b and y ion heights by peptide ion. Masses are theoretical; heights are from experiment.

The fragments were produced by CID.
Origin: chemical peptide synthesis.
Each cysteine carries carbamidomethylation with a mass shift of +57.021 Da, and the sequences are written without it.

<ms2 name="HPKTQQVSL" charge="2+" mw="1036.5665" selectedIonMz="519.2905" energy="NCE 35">
<peak_list>
  <Peak m_z="219.134" int="218" ann="y2"/>
  <Peak m_z="235.119" int="383" ann="b2"/>
  <Peak m_z="296.664" int="25" ann="b5(2+)"/>
  <Peak m_z="318.202" int="64" ann="y3"/>
  <Peak m_z="360.693" int="36" ann="b6(2+)"/>
  <Peak m_z="363.214" int="42" ann="b3"/>
  <Peak m_z="402.235" int="169" ann="y7(2+)"/>
  <Peak m_z="410.227" int="1000" ann="b7(2+)"/>
  <Peak m_z="446.261" int="131" ann="y4"/>
  <Peak m_z="450.761" int="607" ann="y8(2+)"/>
  <Peak m_z="453.743" int="778" ann="b8(2+)"/>
  <Peak m_z="464.262" int="32" ann="b4"/>
  <Peak m_z="574.320" int="66" ann="y5"/>
  <Peak m_z="592.320" int="66" ann="b5"/>
  <Peak m_z="675.367" int="57" ann="y6"/>
  <Peak m_z="720.379" int="150" ann="b6"/>
  <Peak m_z="803.462" int="278" ann="y7"/>
  <Peak m_z="819.447" int="243" ann="b7"/>
  <Peak m_z="900.515" int="691" ann="y8"/>
  <Peak m_z="906.479" int="13" ann="b8"/>
</peak_list>
</ms2>

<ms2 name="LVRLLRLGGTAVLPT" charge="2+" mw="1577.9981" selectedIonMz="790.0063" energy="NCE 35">
<peak_list>
  <Peak m_z="330.202" int="27" ann="y3"/>
  <Peak m_z="369.261" int="68" ann="b3"/>
  <Peak m_z="429.271" int="2" ann="y4"/>
  <Peak m_z="432.811" int="7" ann="b7(2+)"/>
  <Peak m_z="461.321" int="13" ann="b8(2+)"/>
  <Peak m_z="482.345" int="18" ann="b4"/>
  <Peak m_z="489.832" int="17" ann="b9(2+)"/>
  <Peak m_z="500.308" int="13" ann="y5"/>
  <Peak m_z="540.356" int="55" ann="b10(2+)"/>
  <Peak m_z="549.338" int="13" ann="y11(2+)"/>
  <Peak m_z="575.875" int="153" ann="b11(2+)"/>
  <Peak m_z="595.429" int="43" ann="b5"/>
  <Peak m_z="601.356" int="3" ann="y6"/>
  <Peak m_z="625.409" int="493" ann="b12(2+)"/>
  <Peak m_z="658.377" int="10" ann="y7"/>
  <Peak m_z="681.951" int="1000" ann="b13(2+)"/>
  <Peak m_z="683.930" int="77" ann="y13(2+)"/>
  <Peak m_z="715.398" int="21" ann="y8"/>
  <Peak m_z="730.477" int="238" ann="b14(2+)"/>
  <Peak m_z="733.464" int="39" ann="y14(2+)"/>
  <Peak m_z="751.530" int="42" ann="b6"/>
  <Peak m_z="828.483" int="5" ann="y9"/>
  <Peak m_z="864.614" int="17" ann="b7"/>
  <Peak m_z="921.636" int="17" ann="b8"/>
  <Peak m_z="978.657" int="4" ann="b9"/>
  <Peak m_z="984.584" int="19" ann="y10"/>
  <Peak m_z="1079.705" int="8" ann="b10"/>
  <Peak m_z="1097.668" int="40" ann="y11"/>
  <Peak m_z="1150.742" int="13" ann="b11"/>
  <Peak m_z="1210.752" int="144" ann="y12"/>
  <Peak m_z="1249.810" int="49" ann="b12"/>
  <Peak m_z="1362.894" int="65" ann="b13"/>
  <Peak m_z="1366.853" int="3" ann="y13"/>
</peak_list>
</ms2>

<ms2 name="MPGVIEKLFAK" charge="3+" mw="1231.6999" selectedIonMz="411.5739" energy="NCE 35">
<peak_list>
  <Peak m_z="147.113" int="2" ann="y1"/>
  <Peak m_z="218.150" int="1" ann="y2"/>
  <Peak m_z="229.101" int="3" ann="b2"/>
  <Peak m_z="239.655" int="4" ann="y4(2+)"/>
  <Peak m_z="286.122" int="1" ann="b3"/>
  <Peak m_z="303.702" int="2" ann="y5(2+)"/>
  <Peak m_z="365.218" int="4" ann="y3"/>
  <Peak m_z="368.224" int="66" ann="y6(2+)"/>
  <Peak m_z="385.190" int="3" ann="b4"/>
  <Peak m_z="424.766" int="3" ann="y7(2+)"/>
  <Peak m_z="474.300" int="4" ann="y8(2+)"/>
  <Peak m_z="478.302" int="6" ann="y4"/>
  <Peak m_z="498.274" int="2" ann="b5"/>
  <Peak m_z="502.811" int="74" ann="y9(2+)"/>
  <Peak m_z="508.286" int="1" ann="b9(2+)"/>
  <Peak m_z="543.804" int="6" ann="b10(2+)"/>
  <Peak m_z="551.337" int="1000" ann="y10(2+)"/>
  <Peak m_z="606.397" int="4" ann="y5"/>
  <Peak m_z="627.317" int="2" ann="b6"/>
  <Peak m_z="735.440" int="2" ann="y6"/>
  <Peak m_z="755.412" int="1" ann="b7"/>
  <Peak m_z="848.524" int="3" ann="y7"/>
  <Peak m_z="868.496" int="1" ann="b8"/>
  <Peak m_z="947.592" int="1" ann="y8"/>
  <Peak m_z="1004.614" int="1" ann="y9"/>
  <Peak m_z="1015.565" int="1" ann="b9"/>
</peak_list>
</ms2>

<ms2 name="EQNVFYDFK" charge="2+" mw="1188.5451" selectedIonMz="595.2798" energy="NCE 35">
<peak_list>
  <Peak m_z="258.108" int="12" ann="b2"/>
  <Peak m_z="294.181" int="50" ann="y2"/>
  <Peak m_z="360.174" int="1" ann="y5(2+)"/>
  <Peak m_z="372.151" int="5" ann="b3"/>
  <Peak m_z="409.208" int="102" ann="y3"/>
  <Peak m_z="466.729" int="9" ann="y7(2+)"/>
  <Peak m_z="471.220" int="23" ann="b4"/>
  <Peak m_z="530.759" int="3" ann="y8(2+)"/>
  <Peak m_z="572.271" int="225" ann="y4"/>
  <Peak m_z="618.288" int="8" ann="b5"/>
  <Peak m_z="719.340" int="1000" ann="y5"/>
  <Peak m_z="781.352" int="9" ann="b6"/>
  <Peak m_z="818.408" int="46" ann="y6"/>
  <Peak m_z="896.378" int="26" ann="b7"/>
  <Peak m_z="932.451" int="87" ann="y7"/>
  <Peak m_z="1043.447" int="4" ann="b8"/>
</peak_list>
</ms2>

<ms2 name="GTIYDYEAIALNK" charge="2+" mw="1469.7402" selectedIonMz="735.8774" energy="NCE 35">
<peak_list>
  <Peak m_z="261.156" int="233" ann="y2"/>
  <Peak m_z="272.160" int="16" ann="b3"/>
  <Peak m_z="374.240" int="258" ann="y3"/>
  <Peak m_z="379.724" int="5" ann="y7(2+)"/>
  <Peak m_z="435.224" int="82" ann="b4"/>
  <Peak m_z="445.277" int="1000" ann="y4"/>
  <Peak m_z="461.256" int="4" ann="y8(2+)"/>
  <Peak m_z="518.769" int="17" ann="y9(2+)"/>
  <Peak m_z="550.251" int="110" ann="b5"/>
  <Peak m_z="558.361" int="277" ann="y5"/>
  <Peak m_z="600.301" int="50" ann="y10(2+)"/>
  <Peak m_z="629.398" int="310" ann="y6"/>
  <Peak m_z="656.843" int="258" ann="y11(2+)"/>
  <Peak m_z="713.314" int="183" ann="b6"/>
  <Peak m_z="758.441" int="249" ann="y7"/>
  <Peak m_z="842.357" int="101" ann="b7"/>
  <Peak m_z="913.394" int="184" ann="b8"/>
  <Peak m_z="921.504" int="351" ann="y8"/>
  <Peak m_z="1026.478" int="769" ann="b9"/>
  <Peak m_z="1036.531" int="490" ann="y9"/>
  <Peak m_z="1097.515" int="335" ann="b10"/>
  <Peak m_z="1199.594" int="609" ann="y10"/>
  <Peak m_z="1210.599" int="310" ann="b11"/>
  <Peak m_z="1312.678" int="28" ann="y11"/>
  <Peak m_z="1324.642" int="135" ann="b12"/>
</peak_list>
</ms2>

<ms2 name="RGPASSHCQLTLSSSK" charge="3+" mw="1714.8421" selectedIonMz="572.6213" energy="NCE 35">
<peak_list>
  <Peak m_z="204.608" int="2" ann="y4(2+)"/>
  <Peak m_z="214.130" int="10" ann="b2"/>
  <Peak m_z="234.145" int="58" ann="y2"/>
  <Peak m_z="235.130" int="17" ann="b5(2+)"/>
  <Peak m_z="261.150" int="7" ann="y5(2+)"/>
  <Peak m_z="311.183" int="10" ann="b3"/>
  <Peak m_z="321.177" int="104" ann="y3"/>
  <Peak m_z="347.175" int="273" ann="b7(2+)"/>
  <Peak m_z="368.216" int="13" ann="y7(2+)"/>
  <Peak m_z="382.220" int="65" ann="b4"/>
  <Peak m_z="408.209" int="294" ann="y4"/>
  <Peak m_z="427.190" int="693" ann="b8(2+)"/>
  <Peak m_z="432.245" int="16" ann="y8(2+)"/>
  <Peak m_z="469.252" int="141" ann="b5"/>
  <Peak m_z="491.220" int="1000" ann="b9(2+)"/>
  <Peak m_z="512.261" int="431" ann="y9(2+)"/>
  <Peak m_z="521.293" int="229" ann="y5"/>
  <Peak m_z="547.762" int="647" ann="b10(2+)"/>
  <Peak m_z="556.284" int="639" ann="b6"/>
  <Peak m_z="580.790" int="143" ann="y10(2+)"/>
  <Peak m_z="598.285" int="296" ann="b11(2+)"/>
  <Peak m_z="622.341" int="725" ann="y6"/>
  <Peak m_z="624.306" int="64" ann="y11(2+)"/>
  <Peak m_z="654.828" int="270" ann="b12(2+)"/>
  <Peak m_z="667.822" int="55" ann="y12(2+)"/>
  <Peak m_z="693.343" int="902" ann="b7"/>
  <Peak m_z="698.344" int="260" ann="b13(2+)"/>
  <Peak m_z="703.341" int="12" ann="y13(2+)"/>
  <Peak m_z="735.425" int="785" ann="y7"/>
  <Peak m_z="741.860" int="54" ann="b14(2+)"/>
  <Peak m_z="751.867" int="60" ann="y14(2+)"/>
  <Peak m_z="780.378" int="178" ann="y15(2+)"/>
  <Peak m_z="785.376" int="96" ann="b15(2+)"/>
  <Peak m_z="853.373" int="146" ann="b8"/>
  <Peak m_z="863.483" int="463" ann="y8"/>
  <Peak m_z="981.432" int="22" ann="b9"/>
  <Peak m_z="1023.514" int="528" ann="y9"/>
  <Peak m_z="1094.516" int="20" ann="b10"/>
  <Peak m_z="1160.573" int="10" ann="y10"/>
  <Peak m_z="1195.564" int="3" ann="b11"/>
  <Peak m_z="1247.605" int="9" ann="y11"/>
</peak_list>
</ms2>

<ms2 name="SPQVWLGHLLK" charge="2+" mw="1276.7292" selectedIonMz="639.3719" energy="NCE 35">
<peak_list>
  <Peak m_z="185.092" int="6" ann="b2"/>
  <Peak m_z="260.197" int="45" ann="y2"/>
  <Peak m_z="284.184" int="6" ann="y5(2+)"/>
  <Peak m_z="313.151" int="69" ann="b3"/>
  <Peak m_z="373.281" int="65" ann="y3"/>
  <Peak m_z="412.219" int="186" ann="b4"/>
  <Peak m_z="433.766" int="16" ann="y7(2+)"/>
  <Peak m_z="453.235" int="21" ann="b8(2+)"/>
  <Peak m_z="483.300" int="9" ann="y8(2+)"/>
  <Peak m_z="509.777" int="59" ann="b9(2+)"/>
  <Peak m_z="510.340" int="148" ann="y4"/>
  <Peak m_z="547.329" int="100" ann="y9(2+)"/>
  <Peak m_z="566.319" int="70" ann="b10(2+)"/>
  <Peak m_z="567.361" int="511" ann="y5"/>
  <Peak m_z="595.856" int="293" ann="y10(2+)"/>
  <Peak m_z="598.298" int="139" ann="b5"/>
  <Peak m_z="680.445" int="364" ann="y6"/>
  <Peak m_z="711.382" int="154" ann="b6"/>
  <Peak m_z="768.404" int="56" ann="b7"/>
  <Peak m_z="866.525" int="1000" ann="y7"/>
  <Peak m_z="905.463" int="85" ann="b8"/>
  <Peak m_z="965.593" int="357" ann="y8"/>
  <Peak m_z="1018.547" int="151" ann="b9"/>
  <Peak m_z="1093.652" int="104" ann="y9"/>
  <Peak m_z="1131.631" int="222" ann="b10"/>
  <Peak m_z="1190.704" int="1" ann="y10"/>
</peak_list>
</ms2>

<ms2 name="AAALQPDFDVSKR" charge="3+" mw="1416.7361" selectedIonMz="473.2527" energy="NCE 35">
<peak_list>
  <Peak m_z="143.081" int="34" ann="b2"/>
  <Peak m_z="175.119" int="2" ann="y1"/>
  <Peak m_z="195.627" int="1" ann="y3(2+)"/>
  <Peak m_z="214.119" int="51" ann="b3"/>
  <Peak m_z="245.161" int="1" ann="y4(2+)"/>
  <Peak m_z="303.214" int="1" ann="y2"/>
  <Peak m_z="327.203" int="47" ann="b4"/>
  <Peak m_z="376.208" int="21" ann="y6(2+)"/>
  <Peak m_z="390.246" int="3" ann="y3"/>
  <Peak m_z="433.722" int="6" ann="y7(2+)"/>
  <Peak m_z="455.261" int="58" ann="b5"/>
  <Peak m_z="482.248" int="288" ann="y8(2+)"/>
  <Peak m_z="489.314" int="4" ann="y4"/>
  <Peak m_z="546.278" int="229" ann="y9(2+)"/>
  <Peak m_z="552.314" int="1" ann="b6"/>
  <Peak m_z="602.820" int="250" ann="y10(2+)"/>
  <Peak m_z="604.341" int="7" ann="y5"/>
  <Peak m_z="638.338" int="1000" ann="y11(2+)"/>
  <Peak m_z="667.341" int="3" ann="b7"/>
  <Peak m_z="673.857" int="75" ann="y12(2+)"/>
  <Peak m_z="751.410" int="5" ann="y6"/>
  <Peak m_z="814.409" int="1" ann="b8"/>
  <Peak m_z="866.437" int="1" ann="y7"/>
  <Peak m_z="929.436" int="1" ann="b9"/>
  <Peak m_z="963.489" int="9" ann="y8"/>
  <Peak m_z="1091.548" int="1" ann="y9"/>
</peak_list>
</ms2>

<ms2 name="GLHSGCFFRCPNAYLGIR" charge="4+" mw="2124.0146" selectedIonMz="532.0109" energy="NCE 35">
<peak_list>
  <Peak m_z="171.113" int="4" ann="b2"/>
  <Peak m_z="173.116" int="2" ann="y3(2+)"/>
  <Peak m_z="175.119" int="15" ann="y1"/>
  <Peak m_z="198.106" int="1" ann="b4(2+)"/>
  <Peak m_z="229.658" int="68" ann="y4(2+)"/>
  <Peak m_z="288.203" int="31" ann="y2"/>
  <Peak m_z="306.632" int="15" ann="b6(2+)"/>
  <Peak m_z="308.172" int="9" ann="b3"/>
  <Peak m_z="311.190" int="182" ann="y5(2+)"/>
  <Peak m_z="345.224" int="743" ann="y3"/>
  <Peak m_z="380.166" int="40" ann="b7(2+)"/>
  <Peak m_z="395.204" int="5" ann="b4"/>
  <Peak m_z="408.180" int="9" ann="b10(3+)"/>
  <Peak m_z="440.531" int="21" ann="b11(3+)"/>
  <Peak m_z="452.225" int="15" ann="b5"/>
  <Peak m_z="452.256" int="15" ann="y8(2+)"/>
  <Peak m_z="453.700" int="24" ann="b8(2+)"/>
  <Peak m_z="458.309" int="691" ann="y4"/>
  <Peak m_z="478.545" int="117" ann="b12(3+)"/>
  <Peak m_z="505.263" int="27" ann="y12(3+)"/>
  <Peak m_z="556.578" int="206" ann="b14(3+)"/>
  <Peak m_z="558.606" int="5" ann="y13(3+)"/>
  <Peak m_z="577.613" int="2" ann="y14(3+)"/>
  <Peak m_z="610.322" int="38" ann="y10(2+)"/>
  <Peak m_z="611.766" int="52" ann="b10(2+)"/>
  <Peak m_z="612.256" int="59" ann="b6"/>
  <Peak m_z="613.280" int="56" ann="b16(3+)"/>
  <Peak m_z="621.372" int="249" ann="y5"/>
  <Peak m_z="650.975" int="5" ann="b17(3+)"/>
  <Peak m_z="652.310" int="10" ann="y16(3+)"/>
  <Peak m_z="683.856" int="82" ann="y11(2+)"/>
  <Peak m_z="692.409" int="85" ann="y6"/>
  <Peak m_z="717.314" int="197" ann="b12(2+)"/>
  <Peak m_z="752.832" int="1000" ann="b13(2+)"/>
  <Peak m_z="757.390" int="21" ann="y12(2+)"/>
  <Peak m_z="759.324" int="12" ann="b7"/>
  <Peak m_z="806.452" int="5" ann="y7"/>
  <Peak m_z="834.364" int="495" ann="b14(2+)"/>
  <Peak m_z="837.406" int="7" ann="y13(2+)"/>
  <Peak m_z="890.906" int="2" ann="b15(2+)"/>
  <Peak m_z="903.505" int="1" ann="y8"/>
  <Peak m_z="906.393" int="3" ann="b8"/>
  <Peak m_z="975.959" int="1" ann="b17(2+)"/>
  <Peak m_z="1062.494" int="1" ann="b9"/>
  <Peak m_z="1063.535" int="1" ann="y9"/>
  <Peak m_z="1222.524" int="1" ann="b10"/>
</peak_list>
</ms2>

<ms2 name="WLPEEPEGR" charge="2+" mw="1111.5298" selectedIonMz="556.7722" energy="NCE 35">
<peak_list>
  <Peak m_z="232.140" int="7" ann="y2"/>
  <Peak m_z="294.143" int="1" ann="y5(2+)"/>
  <Peak m_z="300.171" int="302" ann="b2"/>
  <Peak m_z="361.183" int="1" ann="y3"/>
  <Peak m_z="397.223" int="3" ann="b3"/>
  <Peak m_z="407.190" int="1000" ann="y7(2+)"/>
  <Peak m_z="458.236" int="48" ann="y4"/>
  <Peak m_z="463.733" int="5" ann="y8(2+)"/>
  <Peak m_z="526.266" int="7" ann="b4"/>
  <Peak m_z="587.278" int="23" ann="y5"/>
  <Peak m_z="655.309" int="27" ann="b5"/>
  <Peak m_z="716.321" int="13" ann="y6"/>
  <Peak m_z="752.361" int="1" ann="b6"/>
  <Peak m_z="813.374" int="998" ann="y7"/>
  <Peak m_z="881.404" int="6" ann="b7"/>
  <Peak m_z="926.458" int="3" ann="y8"/>
  <Peak m_z="938.425" int="1" ann="b8"/>
</peak_list>
</ms2>

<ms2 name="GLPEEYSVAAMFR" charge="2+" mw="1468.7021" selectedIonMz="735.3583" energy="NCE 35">
<peak_list>
  <Peak m_z="268.166" int="2" ann="b3"/>
  <Peak m_z="322.187" int="24" ann="y2"/>
  <Peak m_z="391.205" int="1" ann="y7(2+)"/>
  <Peak m_z="397.208" int="4" ann="b4"/>
  <Peak m_z="453.228" int="58" ann="y3"/>
  <Peak m_z="524.265" int="86" ann="y4"/>
  <Peak m_z="526.251" int="25" ann="b5"/>
  <Peak m_z="537.258" int="1" ann="y9(2+)"/>
  <Peak m_z="595.302" int="86" ann="y5"/>
  <Peak m_z="650.306" int="1000" ann="y11(2+)"/>
  <Peak m_z="689.314" int="44" ann="b6"/>
  <Peak m_z="694.370" int="35" ann="y6"/>
  <Peak m_z="776.346" int="20" ann="b7"/>
  <Peak m_z="781.403" int="52" ann="y7"/>
  <Peak m_z="875.415" int="37" ann="b8"/>
  <Peak m_z="944.466" int="55" ann="y8"/>
  <Peak m_z="946.452" int="55" ann="b9"/>
  <Peak m_z="1017.489" int="40" ann="b10"/>
  <Peak m_z="1073.508" int="24" ann="y9"/>
  <Peak m_z="1148.529" int="29" ann="b11"/>
  <Peak m_z="1202.551" int="7" ann="y10"/>
  <Peak m_z="1295.598" int="11" ann="b12"/>
  <Peak m_z="1299.604" int="14" ann="y11"/>
</peak_list>
</ms2>

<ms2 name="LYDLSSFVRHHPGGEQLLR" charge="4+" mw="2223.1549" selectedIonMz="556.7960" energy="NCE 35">
<peak_list>
  <Peak m_z="175.119" int="1" ann="y1"/>
  <Peak m_z="201.147" int="1" ann="y3(2+)"/>
  <Peak m_z="277.155" int="36" ann="b2"/>
  <Peak m_z="288.203" int="1" ann="y2"/>
  <Peak m_z="358.208" int="1" ann="y6(2+)"/>
  <Peak m_z="392.182" int="13" ann="b3"/>
  <Peak m_z="401.287" int="1" ann="y3"/>
  <Peak m_z="433.906" int="1" ann="y11(3+)"/>
  <Peak m_z="435.246" int="42" ann="y8(2+)"/>
  <Peak m_z="466.929" int="1" ann="y12(3+)"/>
  <Peak m_z="484.918" int="1" ann="b12(3+)"/>
  <Peak m_z="503.775" int="4" ann="y9(2+)"/>
  <Peak m_z="503.925" int="4" ann="b13(3+)"/>
  <Peak m_z="505.266" int="4" ann="b4"/>
  <Peak m_z="522.932" int="1" ann="b14(3+)"/>
  <Peak m_z="529.346" int="3" ann="y4"/>
  <Peak m_z="541.287" int="3" ann="b9(2+)"/>
  <Peak m_z="544.962" int="10" ann="y14(3+)"/>
  <Peak m_z="565.946" int="1" ann="b15(3+)"/>
  <Peak m_z="592.298" int="1" ann="b5"/>
  <Peak m_z="650.355" int="1000" ann="y11(2+)"/>
  <Peak m_z="658.388" int="1" ann="y5"/>
  <Peak m_z="678.346" int="21" ann="b11(2+)"/>
  <Peak m_z="679.330" int="5" ann="b6"/>
  <Peak m_z="684.022" int="1" ann="b18(3+)"/>
  <Peak m_z="715.410" int="1" ann="y6"/>
  <Peak m_z="726.873" int="1" ann="b12(2+)"/>
  <Peak m_z="755.383" int="1" ann="b13(2+)"/>
  <Peak m_z="772.431" int="2" ann="y7"/>
  <Peak m_z="773.423" int="2" ann="y13(2+)"/>
  <Peak m_z="783.894" int="1" ann="b14(2+)"/>
  <Peak m_z="816.940" int="1" ann="y14(2+)"/>
  <Peak m_z="826.398" int="1" ann="b7"/>
  <Peak m_z="848.416" int="1" ann="b15(2+)"/>
  <Peak m_z="860.456" int="3" ann="y15(2+)"/>
  <Peak m_z="869.484" int="6" ann="y8"/>
  <Peak m_z="912.445" int="1" ann="b16(2+)"/>
  <Peak m_z="916.998" int="1" ann="y16(2+)"/>
  <Peak m_z="925.467" int="1" ann="b8"/>
  <Peak m_z="968.987" int="1" ann="b17(2+)"/>
  <Peak m_z="974.511" int="1" ann="y17(2+)"/>
  <Peak m_z="1006.543" int="1" ann="y9"/>
  <Peak m_z="1081.568" int="1" ann="b9"/>
  <Peak m_z="1143.602" int="1" ann="y10"/>
  <Peak m_z="1218.627" int="1" ann="b10"/>
</peak_list>
</ms2>